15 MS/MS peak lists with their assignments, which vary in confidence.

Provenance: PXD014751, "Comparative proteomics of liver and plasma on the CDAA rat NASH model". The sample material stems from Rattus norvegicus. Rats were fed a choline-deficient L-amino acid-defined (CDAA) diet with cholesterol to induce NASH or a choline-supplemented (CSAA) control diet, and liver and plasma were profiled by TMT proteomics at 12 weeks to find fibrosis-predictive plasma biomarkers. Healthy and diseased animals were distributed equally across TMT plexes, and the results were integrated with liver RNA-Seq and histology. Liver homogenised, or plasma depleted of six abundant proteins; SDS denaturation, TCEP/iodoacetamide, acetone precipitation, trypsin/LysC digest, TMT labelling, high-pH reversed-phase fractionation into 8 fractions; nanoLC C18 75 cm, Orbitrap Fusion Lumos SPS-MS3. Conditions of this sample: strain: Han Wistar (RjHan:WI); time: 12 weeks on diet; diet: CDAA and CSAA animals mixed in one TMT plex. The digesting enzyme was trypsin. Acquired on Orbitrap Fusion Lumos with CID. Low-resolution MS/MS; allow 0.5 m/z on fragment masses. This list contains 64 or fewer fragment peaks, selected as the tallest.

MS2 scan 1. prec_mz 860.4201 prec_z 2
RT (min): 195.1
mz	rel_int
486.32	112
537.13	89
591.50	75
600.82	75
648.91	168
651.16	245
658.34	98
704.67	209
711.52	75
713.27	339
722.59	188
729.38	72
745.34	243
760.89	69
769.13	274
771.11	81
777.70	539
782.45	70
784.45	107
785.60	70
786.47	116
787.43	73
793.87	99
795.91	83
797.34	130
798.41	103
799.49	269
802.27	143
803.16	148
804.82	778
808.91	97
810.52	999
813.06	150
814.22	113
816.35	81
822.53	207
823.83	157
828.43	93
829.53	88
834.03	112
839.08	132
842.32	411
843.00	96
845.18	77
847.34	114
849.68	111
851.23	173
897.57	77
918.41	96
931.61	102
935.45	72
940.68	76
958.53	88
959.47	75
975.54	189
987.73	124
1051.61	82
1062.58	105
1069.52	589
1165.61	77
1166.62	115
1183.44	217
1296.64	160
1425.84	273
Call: (tmt)-ANQDSGPGLNLEEF
Probability correct: 99%
Modified residues: a TMT 6/10/11-plex tag on the N-terminus
Elemental formula: C71[13C]4H115N18[15N]O27
Mass error: -3.4 ppm
Observed mass: 1718.826 Da
Cleavage: one end was not made by the enzyme
Assignments: 537.13 y4; 651.16 y5; 658.34 b4; 745.34 b5; 784.45 b6-H2O; 802.27 b6; 851.23 prec-H2O 2+; 918.41 y8; 975.54 y9; 1051.61 b9-H2O; 1062.58 y10; 1069.52 b9; 1165.61 b10-H2O; 1166.62 b10-NH3; 1183.44 b10; 1296.64 b11; 1425.84 b12

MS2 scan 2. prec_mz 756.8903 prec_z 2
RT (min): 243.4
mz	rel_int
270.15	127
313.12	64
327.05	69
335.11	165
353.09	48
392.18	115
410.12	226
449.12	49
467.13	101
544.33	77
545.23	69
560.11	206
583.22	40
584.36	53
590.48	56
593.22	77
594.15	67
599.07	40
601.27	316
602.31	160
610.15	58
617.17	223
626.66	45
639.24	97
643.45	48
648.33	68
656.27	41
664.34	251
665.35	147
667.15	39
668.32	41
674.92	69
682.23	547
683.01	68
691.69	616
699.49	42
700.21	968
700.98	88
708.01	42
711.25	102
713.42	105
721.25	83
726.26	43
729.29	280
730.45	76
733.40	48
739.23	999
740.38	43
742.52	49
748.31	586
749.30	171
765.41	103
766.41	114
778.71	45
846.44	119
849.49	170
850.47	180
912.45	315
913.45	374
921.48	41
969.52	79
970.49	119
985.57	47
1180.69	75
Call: (tmt)-DFTATFGPLDSL
Probability correct: 75%
Observed mass: 1511.766 Da
Assignments: 544.33 y5; 583.22 y6-H2O; 593.22 b3; 601.27 y6; 602.31 y6 isotope; 664.34 b4; 765.41 b5; 849.49 y8; 912.45 b6; 969.52 b7

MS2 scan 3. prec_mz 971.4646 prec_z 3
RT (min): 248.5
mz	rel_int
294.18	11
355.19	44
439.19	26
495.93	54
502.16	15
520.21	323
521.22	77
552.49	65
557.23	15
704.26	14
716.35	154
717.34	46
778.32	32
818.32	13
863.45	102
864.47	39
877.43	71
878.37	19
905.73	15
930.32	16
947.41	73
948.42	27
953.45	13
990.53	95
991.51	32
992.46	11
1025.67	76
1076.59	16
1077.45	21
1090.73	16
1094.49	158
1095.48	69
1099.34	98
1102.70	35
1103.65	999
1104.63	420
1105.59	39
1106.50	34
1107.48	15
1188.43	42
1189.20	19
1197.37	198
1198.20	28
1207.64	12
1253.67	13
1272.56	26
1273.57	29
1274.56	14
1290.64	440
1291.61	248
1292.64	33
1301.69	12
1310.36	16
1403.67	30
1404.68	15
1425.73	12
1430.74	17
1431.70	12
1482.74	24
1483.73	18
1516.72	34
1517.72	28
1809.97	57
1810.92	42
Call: (tmt)-SSEMNVLIPTEGGDFNEFPVPEQF
Probability correct: 99%
Modified residues: a TMT 6/10/11-plex tag on the N-terminus
Elemental formula: C128[13C]4H195N28[15N]O43S
Mass error: -2.4 ppm
Observed mass: 2911.372 Da
Cleavage: one end was not made by the enzyme
Assignments: 294.18 y2; 439.19 b6 2+; 520.21 y4; 521.22 y4 isotope; 716.35 y6; 717.34 y6 isotope; 778.32 b5; 863.45 y7; 864.47 y7 isotope; 877.43 b6; 878.37 b6 isotope; 990.53 b7; 991.51 b7 isotope; 1025.67 b17 2+; 1099.34 b18 2+; 1103.65 b8; 1104.63 b8 isotope; 1197.37 b20 2+; 1301.69 b10; 1425.73 y12; 1430.74 b11; 1431.70 b11 isotope; 1482.74 y13; 1483.73 y13 isotope; 1809.97 y16; 1810.92 y16 isotope

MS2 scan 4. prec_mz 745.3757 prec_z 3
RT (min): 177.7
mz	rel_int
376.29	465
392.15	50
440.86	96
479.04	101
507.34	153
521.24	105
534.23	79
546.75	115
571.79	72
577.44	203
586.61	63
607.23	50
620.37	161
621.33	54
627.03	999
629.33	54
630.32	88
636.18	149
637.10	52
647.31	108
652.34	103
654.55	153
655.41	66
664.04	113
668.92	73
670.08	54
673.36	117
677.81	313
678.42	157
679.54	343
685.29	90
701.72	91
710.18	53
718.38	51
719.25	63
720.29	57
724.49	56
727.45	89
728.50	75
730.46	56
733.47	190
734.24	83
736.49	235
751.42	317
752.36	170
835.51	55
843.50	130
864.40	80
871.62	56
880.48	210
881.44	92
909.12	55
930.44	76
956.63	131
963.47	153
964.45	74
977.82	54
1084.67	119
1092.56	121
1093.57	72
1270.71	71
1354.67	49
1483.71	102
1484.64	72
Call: (tmt)-YQVQSQEN(deam)FEPFMK(tmt)
Probability correct: 90%
Modified residues: a TMT 6/10/11-plex tag on the N-terminus, deamidation on N8 and a TMT 6/10/11-plex tag on K14
Elemental formula: C96[13C]8H154N20[15N]2O30S
Mass error: -3.5 ppm
Observed mass: 2233.105 Da
Assignments: 376.29 y1; 440.86 y5 2+; 507.34 y2; 521.24 b2; 546.75 b7 2+; 571.79 y7 2+; 620.37 b3; 621.33 b3 isotope; 636.18 y8 2+; 668.92 b9-H2O 2+; 677.81 b9 2+; 730.46 b4-H2O; 733.47 y4-H2O or b10-H2O 2+; 751.42 y4; 752.36 y4 isotope; 835.51 b5; 864.40 b12 2+; 880.48 y5; 881.44 y5 isotope; 963.47 b6; 964.45 b6 isotope; 1092.56 b7; 1093.57 b7 isotope; 1354.67 b9; 1483.71 b10; 1484.64 b10 isotope

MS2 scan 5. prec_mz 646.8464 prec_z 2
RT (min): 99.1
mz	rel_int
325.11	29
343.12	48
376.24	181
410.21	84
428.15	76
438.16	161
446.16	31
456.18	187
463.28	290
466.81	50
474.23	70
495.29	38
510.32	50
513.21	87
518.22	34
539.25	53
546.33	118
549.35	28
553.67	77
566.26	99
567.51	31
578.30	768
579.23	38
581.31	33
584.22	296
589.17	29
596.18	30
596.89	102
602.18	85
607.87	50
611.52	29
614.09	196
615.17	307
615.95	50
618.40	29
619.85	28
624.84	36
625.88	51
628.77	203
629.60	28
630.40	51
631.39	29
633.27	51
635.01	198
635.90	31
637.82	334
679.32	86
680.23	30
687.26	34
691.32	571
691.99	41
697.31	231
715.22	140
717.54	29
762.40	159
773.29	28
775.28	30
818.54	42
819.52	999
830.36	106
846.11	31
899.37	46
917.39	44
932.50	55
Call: EGSSIGAIDSK(tmt)
Probability correct: 99%
Modified residues: a TMT 6/10/11-plex tag on K11
Elemental formula: C51[13C]4H94N13[15N]O21
Mass error: -3.1 ppm
Observed mass: 1291.678 Da
Assignments: 343.12 b4-H2O; 376.24 y1; 410.21 y6 2+; 456.18 b5-H2O; 463.28 y2; 474.23 b5; 513.21 b6-H2O; 578.30 y3; 579.23 y3 isotope; 584.22 b7-H2O; 602.18 b7; 637.82 prec-H2O 2+; 691.32 y4; 697.31 b8-H2O; 715.22 b8; 762.40 y5; 819.52 y6; 830.36 b9; 899.37 b10-H2O; 917.39 b10; 932.50 y7

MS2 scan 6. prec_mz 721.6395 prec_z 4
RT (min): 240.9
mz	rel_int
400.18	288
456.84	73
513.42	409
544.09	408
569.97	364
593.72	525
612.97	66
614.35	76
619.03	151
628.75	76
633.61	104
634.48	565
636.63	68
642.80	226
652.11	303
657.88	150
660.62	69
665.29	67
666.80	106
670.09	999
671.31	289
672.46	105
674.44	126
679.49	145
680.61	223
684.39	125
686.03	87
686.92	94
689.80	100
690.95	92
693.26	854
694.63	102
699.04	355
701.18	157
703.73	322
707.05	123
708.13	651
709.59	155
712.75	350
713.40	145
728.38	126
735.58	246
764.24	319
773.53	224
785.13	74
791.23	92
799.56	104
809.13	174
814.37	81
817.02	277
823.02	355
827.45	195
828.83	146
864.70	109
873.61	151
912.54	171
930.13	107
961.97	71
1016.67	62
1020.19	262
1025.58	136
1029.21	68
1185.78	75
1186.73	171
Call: (tmt)-GAIGDVGIILEAMGTNDTVVGGTLPQR
Probability correct: 99%
Modified residues: a TMT 6/10/11-plex tag on the N-terminus
Elemental formula: C121[13C]4H212N33[15N]O41S
Mass error: -3.0 ppm
Observed mass: 2882.529 Da
Cleavage: one end was not made by the enzyme
Assignments: 400.18 y3; 456.84 b8 2+; 513.42 y4; 569.97 b10 2+; 614.35 y5; 628.75 y12 2+; 634.48 b11 2+; 671.31 y6; 672.46 y6 isotope; 679.49 y13 2+; 708.13 y14 2+; 728.38 y7; 735.58 b13 2+; 764.24 b14 2+; 773.53 y15 2+; 799.56 b7; 809.13 y16 2+; 814.37 b15 2+; 827.45 y8; 873.61 y17 2+; 912.54 b8; 930.13 y18 2+; 1020.19 b19-H2O 2+; 1025.58 b9; 1029.21 b19 2+

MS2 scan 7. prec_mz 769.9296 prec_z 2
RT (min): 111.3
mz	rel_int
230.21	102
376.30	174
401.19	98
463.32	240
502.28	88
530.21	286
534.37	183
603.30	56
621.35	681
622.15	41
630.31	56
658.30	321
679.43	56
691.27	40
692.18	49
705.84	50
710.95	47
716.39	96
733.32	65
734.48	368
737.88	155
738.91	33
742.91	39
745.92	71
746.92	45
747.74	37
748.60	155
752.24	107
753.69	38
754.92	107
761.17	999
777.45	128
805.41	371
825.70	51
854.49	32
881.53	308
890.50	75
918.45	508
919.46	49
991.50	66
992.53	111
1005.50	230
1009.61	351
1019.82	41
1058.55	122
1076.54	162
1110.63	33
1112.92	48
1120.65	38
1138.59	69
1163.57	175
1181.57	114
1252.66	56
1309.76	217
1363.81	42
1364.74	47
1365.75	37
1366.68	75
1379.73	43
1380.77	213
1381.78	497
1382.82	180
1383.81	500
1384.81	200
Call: (tmt)-GNEQFISASK(tmt)
Probability correct: 99%
Modified residues: a TMT 6/10/11-plex tag on the N-terminus and a TMT 6/10/11-plex tag on K10
Elemental formula: C62[13C]8H113N15[15N]2O21
Mass error: -3.9 ppm
Observed mass: 1537.845 Da
Cleavage: one end was not made by the enzyme
Assignments: 376.30 y1; 401.19 b2; 463.32 y2; 502.28 a3; 530.21 b3; 534.37 y3; 603.30 y4-H2O; 621.35 y4; 630.31 a4; 658.30 b4; 716.39 y5-H2O; 734.48 y5; 761.17 prec-H2O 2+; 777.45 a5; 805.41 b5; 881.53 y6; 890.50 a6; 918.45 b6; 919.46 b6 isotope; 991.50 y7-H2O; 992.53 y7-NH3; 1005.50 b7; 1009.61 y7; 1058.55 b8-H2O; 1076.54 b8; 1120.65 y8-H2O; 1138.59 y8; 1163.57 b9; 1252.66 y9

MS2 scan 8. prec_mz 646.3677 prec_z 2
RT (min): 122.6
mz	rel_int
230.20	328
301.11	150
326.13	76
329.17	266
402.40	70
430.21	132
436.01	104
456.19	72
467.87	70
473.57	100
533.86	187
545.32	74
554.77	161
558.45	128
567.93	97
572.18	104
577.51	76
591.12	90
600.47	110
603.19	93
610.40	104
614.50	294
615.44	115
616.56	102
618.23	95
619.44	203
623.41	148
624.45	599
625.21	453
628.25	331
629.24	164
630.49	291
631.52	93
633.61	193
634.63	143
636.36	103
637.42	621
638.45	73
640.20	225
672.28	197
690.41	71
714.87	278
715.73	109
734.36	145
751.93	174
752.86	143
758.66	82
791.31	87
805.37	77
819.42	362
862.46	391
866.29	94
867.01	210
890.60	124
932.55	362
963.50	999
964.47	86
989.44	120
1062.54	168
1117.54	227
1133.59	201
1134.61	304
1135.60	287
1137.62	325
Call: (tmt)-VTGAGGFLGQR
Probability correct: 99%
Modified residues: a TMT 6/10/11-plex tag on the N-terminus
Elemental formula: C54[13C]4H95N16[15N]O16
Mass error: -3.0 ppm
Observed mass: 1290.721 Da
Cleavage: one end was not made by the enzyme
Assignments: 329.17 b1; 402.40 a2; 430.21 b2; 456.19 y4-NH3; 558.45 b4; 637.42 prec-H2O 2+; 672.28 b6; 734.36 y7; 805.37 y8; 819.42 b7; 862.46 y9; 932.55 b8; 963.50 y10; 964.47 y10 isotope; 989.44 b9; 1117.54 b10

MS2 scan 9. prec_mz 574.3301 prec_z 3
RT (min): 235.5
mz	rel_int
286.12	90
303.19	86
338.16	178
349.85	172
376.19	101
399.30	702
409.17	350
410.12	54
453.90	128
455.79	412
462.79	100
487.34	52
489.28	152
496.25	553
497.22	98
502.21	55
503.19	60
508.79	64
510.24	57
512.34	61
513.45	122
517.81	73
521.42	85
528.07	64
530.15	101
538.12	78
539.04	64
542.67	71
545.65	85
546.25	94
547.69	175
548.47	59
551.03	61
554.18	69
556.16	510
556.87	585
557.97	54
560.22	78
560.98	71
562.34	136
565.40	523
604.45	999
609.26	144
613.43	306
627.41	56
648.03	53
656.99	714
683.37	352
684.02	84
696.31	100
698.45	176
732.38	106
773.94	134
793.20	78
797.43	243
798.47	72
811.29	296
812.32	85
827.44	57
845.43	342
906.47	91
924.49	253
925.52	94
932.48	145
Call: (tmt)-ALVNAVIDSLSAYR
Probability correct: 99%
Modified residues: a TMT 6/10/11-plex tag on the N-terminus
Elemental formula: C74[13C]4H130N19[15N]O23
Mass error: -2.2 ppm
Observed mass: 1719.968 Da
Cleavage: one end was not made by the enzyme
Assignments: 338.16 y2; 409.17 y3; 410.12 y3 isotope; 453.90 y8-H2O 2+; 455.79 b7 2+; 462.79 y8 2+; 496.25 y4; 497.22 y4 isotope; 503.19 y9-H2O 2+; 512.34 y9 2+; 513.45 b8 2+ or b3; 556.87 b9 2+; 604.45 b10-H2O 2+ or y11 2+; 609.26 y5; 613.43 b10 2+; 627.41 b4; 648.03 b11-H2O 2+; 656.99 b11 2+; 683.37 b12-H2O 2+; 696.31 y6; 698.45 b5; 773.94 b13 2+; 797.43 b6; 798.47 b6 isotope; 811.29 y7; 812.32 y7 isotope; 906.47 y8-H2O; 924.49 y8; 925.52 y8 isotope

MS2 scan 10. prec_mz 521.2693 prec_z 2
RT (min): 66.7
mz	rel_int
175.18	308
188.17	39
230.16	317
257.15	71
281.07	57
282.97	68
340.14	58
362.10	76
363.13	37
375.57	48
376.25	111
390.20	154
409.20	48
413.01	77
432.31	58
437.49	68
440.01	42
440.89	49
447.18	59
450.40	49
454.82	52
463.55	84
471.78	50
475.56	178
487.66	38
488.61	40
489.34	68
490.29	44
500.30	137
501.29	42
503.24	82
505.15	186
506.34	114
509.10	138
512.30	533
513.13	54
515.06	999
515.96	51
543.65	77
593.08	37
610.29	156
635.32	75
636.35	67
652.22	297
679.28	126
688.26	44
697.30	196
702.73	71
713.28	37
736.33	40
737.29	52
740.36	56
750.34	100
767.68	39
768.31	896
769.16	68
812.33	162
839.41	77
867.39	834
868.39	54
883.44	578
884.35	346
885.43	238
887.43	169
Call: (tmt)-C(cam)GYSAVR
Probability correct: 99%
Modified residues: a TMT 6/10/11-plex tag on the N-terminus and carbamidomethylation on C1
Elemental formula: C41[13C]4H73N12[15N]O13S
Mass error: -3.4 ppm
Observed mass: 1040.524 Da
Cleavage: one end was not made by the enzyme
Assignments: 175.18 y1; 257.15 y2-NH3; 362.10 a1; 390.20 b1; 432.31 y4; 447.18 b2; 512.30 prec-H2O 2+; 610.29 b3; 635.32 y6-NH3; 652.22 y6; 679.28 b4-H2O; 697.30 b4; 740.36 a5; 750.34 b5-H2O; 768.31 b5; 769.16 b5 isotope; 839.41 a6; 867.39 b6; 868.39 b6 isotope

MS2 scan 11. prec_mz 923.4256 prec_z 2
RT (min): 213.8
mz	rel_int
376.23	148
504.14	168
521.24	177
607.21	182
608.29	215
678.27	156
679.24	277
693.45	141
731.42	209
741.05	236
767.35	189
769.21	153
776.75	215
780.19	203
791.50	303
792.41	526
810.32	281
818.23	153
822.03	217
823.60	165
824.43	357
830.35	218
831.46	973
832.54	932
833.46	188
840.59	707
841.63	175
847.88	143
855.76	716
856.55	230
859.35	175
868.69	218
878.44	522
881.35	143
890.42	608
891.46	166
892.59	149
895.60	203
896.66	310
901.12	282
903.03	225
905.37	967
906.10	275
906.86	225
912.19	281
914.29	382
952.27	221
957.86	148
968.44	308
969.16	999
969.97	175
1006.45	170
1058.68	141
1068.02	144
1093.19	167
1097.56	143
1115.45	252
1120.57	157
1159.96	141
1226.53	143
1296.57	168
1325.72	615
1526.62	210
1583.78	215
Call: (tmt)-GSDELFSTC(cam)VSNGPF
Probability correct: 90%
Modified residues: a TMT 6/10/11-plex tag on the N-terminus and carbamidomethylation on C9
Elemental formula: C77[13C]4H121N18[15N]O28S
Mass error: -4.7 ppm
Observed mass: 1844.837 Da
Cleavage: one end was not made by the enzyme
Assignments: 504.14 y5-NH3; 521.24 y5; 731.42 b5; 780.19 y7; 878.44 b6; 881.35 y8; 914.29 prec-H2O 2+; 968.44 y9; 1097.56 y10-H2O; 1115.45 y10; 1226.53 b9; 1325.72 b10; 1526.62 b12; 1583.78 b13

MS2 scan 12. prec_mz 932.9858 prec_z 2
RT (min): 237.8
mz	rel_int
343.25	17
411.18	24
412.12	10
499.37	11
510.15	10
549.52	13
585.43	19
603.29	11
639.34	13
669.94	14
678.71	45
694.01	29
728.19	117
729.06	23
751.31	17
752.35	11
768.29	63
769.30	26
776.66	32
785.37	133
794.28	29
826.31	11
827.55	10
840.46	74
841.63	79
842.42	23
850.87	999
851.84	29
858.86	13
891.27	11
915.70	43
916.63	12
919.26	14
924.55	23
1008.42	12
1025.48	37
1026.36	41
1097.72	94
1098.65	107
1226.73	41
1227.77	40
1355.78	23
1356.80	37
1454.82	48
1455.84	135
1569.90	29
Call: (tmt)-LGVNNISGIEEVNMF
Probability correct: 90%
Modified residues: a TMT 6/10/11-plex tag on the N-terminus
Elemental formula: C79[13C]4H134N19[15N]O26S
Mass error: -1.8 ppm
Observed mass: 1863.957 Da
Cleavage: one end was not made by the enzyme
Assignments: 343.25 b1; 411.18 y3; 499.37 b3; 639.34 y5; 768.29 y6; 769.30 y6 isotope; 840.46 b6; 1025.48 y9; 1097.72 b9; 1226.73 b10; 1355.78 b11; 1454.82 b12

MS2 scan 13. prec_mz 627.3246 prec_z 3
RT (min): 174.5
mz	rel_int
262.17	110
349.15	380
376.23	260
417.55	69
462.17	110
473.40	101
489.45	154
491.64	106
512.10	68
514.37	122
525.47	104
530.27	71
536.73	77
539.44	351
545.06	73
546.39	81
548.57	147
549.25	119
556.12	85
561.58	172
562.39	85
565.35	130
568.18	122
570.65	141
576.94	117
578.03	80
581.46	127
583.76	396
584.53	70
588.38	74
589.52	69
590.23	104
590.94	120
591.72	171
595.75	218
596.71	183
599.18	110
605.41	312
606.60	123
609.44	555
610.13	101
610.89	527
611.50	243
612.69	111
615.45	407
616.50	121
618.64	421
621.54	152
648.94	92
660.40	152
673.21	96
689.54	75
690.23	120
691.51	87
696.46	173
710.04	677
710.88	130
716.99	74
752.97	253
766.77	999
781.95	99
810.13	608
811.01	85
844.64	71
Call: (tmt)-GM(ox)GTDEAAVIEVLSSR
Probability correct: 85%
Modified residues: a TMT 6/10/11-plex tag on the N-terminus and oxidation on M2
Elemental formula: C75[13C]4H135N20[15N]O29S
Mass error: -2.1 ppm
Observed mass: 1878.952 Da
Assignments: 262.17 y2; 349.15 y3; 462.17 y4; 530.27 b9-H2O 2+; 539.44 b9 2+; 595.75 b10 2+; 621.54 prec-H2O 3+; 660.40 b11 2+; 690.23 y6; 710.04 b12 2+; 766.77 b13 2+; 810.13 b14 2+; 844.64 b15-H2O 2+

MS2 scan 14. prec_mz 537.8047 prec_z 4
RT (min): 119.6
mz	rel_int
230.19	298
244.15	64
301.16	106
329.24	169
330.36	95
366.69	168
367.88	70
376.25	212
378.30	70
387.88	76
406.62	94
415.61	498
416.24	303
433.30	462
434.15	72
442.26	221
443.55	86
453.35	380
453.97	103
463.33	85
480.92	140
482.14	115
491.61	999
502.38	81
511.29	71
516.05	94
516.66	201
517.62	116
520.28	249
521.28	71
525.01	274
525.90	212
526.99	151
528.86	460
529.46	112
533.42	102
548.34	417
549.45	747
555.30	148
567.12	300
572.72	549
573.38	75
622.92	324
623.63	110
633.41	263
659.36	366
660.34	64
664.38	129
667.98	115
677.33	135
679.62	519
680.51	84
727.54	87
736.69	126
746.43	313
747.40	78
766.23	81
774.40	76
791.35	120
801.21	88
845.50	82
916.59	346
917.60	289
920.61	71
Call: (tmt)-FK(tmt)PEHFLNEN(deam)GK(tmt)
Probability correct: 98%
Modified residues: a TMT 6/10/11-plex tag on the N-terminus, a TMT 6/10/11-plex tag on K2, deamidation on N10 and a TMT 6/10/11-plex tag on K12
Elemental formula: C91[13C]12H157N20[15N]3O26
Mass error: -4.0 ppm
Observed mass: 2147.190 Da
Assignments: 376.25 y1; 416.24 b3 2+ or y2-NH3; 433.30 y2; 434.15 y2 isotope; 480.92 b4 2+; 491.61 b8 3+; 533.42 prec-H2O 4+; 548.34 y3; 549.45 b5 2+; 572.72 b10 3+; 622.92 b6 2+; 659.36 y9 2+; 677.33 y4; 679.62 b7 2+; 727.54 b8-H2O 2+; 736.69 b8 2+; 774.40 y5-NH3; 791.35 y5; 801.21 b9 2+

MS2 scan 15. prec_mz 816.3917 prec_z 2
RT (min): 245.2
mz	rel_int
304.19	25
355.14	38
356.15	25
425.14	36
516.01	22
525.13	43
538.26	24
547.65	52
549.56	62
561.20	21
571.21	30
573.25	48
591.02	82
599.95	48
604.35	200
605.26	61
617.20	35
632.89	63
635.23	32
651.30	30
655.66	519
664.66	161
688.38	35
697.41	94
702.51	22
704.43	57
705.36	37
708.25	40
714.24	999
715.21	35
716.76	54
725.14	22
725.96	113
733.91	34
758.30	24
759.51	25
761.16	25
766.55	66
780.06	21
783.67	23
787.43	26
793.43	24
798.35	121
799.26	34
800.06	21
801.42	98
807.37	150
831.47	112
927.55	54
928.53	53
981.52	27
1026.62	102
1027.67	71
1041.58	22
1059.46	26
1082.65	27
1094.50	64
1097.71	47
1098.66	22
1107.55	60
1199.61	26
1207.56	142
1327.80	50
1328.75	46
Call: (tmt)-ESDFLC(cam)LLGEGY
Probability correct: 85%
Modified residues: a TMT 6/10/11-plex tag on the N-terminus and carbamidomethylation on C6
Elemental formula: C70[13C]4H111N14[15N]O24S
Mass error: -3.9 ppm
Observed mass: 1630.769 Da
Cleavage: one end was not made by the enzyme
Assignments: 425.14 y4; 538.26 y5; 561.20 b3; 651.30 y6; 708.25 b4; 807.37 prec-H2O 2+; 981.52 b6; 1094.50 b7; 1207.56 b8